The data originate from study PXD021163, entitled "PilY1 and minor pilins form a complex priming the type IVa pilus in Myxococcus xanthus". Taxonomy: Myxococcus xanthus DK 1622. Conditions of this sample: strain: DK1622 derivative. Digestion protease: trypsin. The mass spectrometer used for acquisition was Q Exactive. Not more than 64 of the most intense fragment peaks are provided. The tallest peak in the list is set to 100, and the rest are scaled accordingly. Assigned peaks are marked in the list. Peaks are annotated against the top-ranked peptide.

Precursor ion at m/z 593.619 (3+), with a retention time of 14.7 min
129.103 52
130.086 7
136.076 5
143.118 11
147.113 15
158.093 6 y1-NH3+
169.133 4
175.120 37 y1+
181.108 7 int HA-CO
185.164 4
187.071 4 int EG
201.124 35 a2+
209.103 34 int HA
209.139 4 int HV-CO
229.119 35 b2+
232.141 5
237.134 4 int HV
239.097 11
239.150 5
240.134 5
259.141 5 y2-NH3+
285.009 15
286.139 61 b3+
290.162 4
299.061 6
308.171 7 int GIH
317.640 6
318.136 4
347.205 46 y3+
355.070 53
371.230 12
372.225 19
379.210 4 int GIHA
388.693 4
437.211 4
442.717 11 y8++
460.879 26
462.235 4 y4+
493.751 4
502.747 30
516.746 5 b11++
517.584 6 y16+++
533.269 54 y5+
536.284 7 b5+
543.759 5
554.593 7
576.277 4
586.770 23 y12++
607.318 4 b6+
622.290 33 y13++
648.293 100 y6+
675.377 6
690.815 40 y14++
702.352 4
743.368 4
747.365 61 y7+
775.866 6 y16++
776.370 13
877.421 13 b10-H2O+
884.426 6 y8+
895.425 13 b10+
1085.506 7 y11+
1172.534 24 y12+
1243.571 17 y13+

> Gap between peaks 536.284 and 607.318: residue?
The distance between the peaks is 71.034, which fits the residue mass of alanine (A), 71.037.

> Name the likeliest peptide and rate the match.
#1 VEGIHASGGSHVDADATR - 99%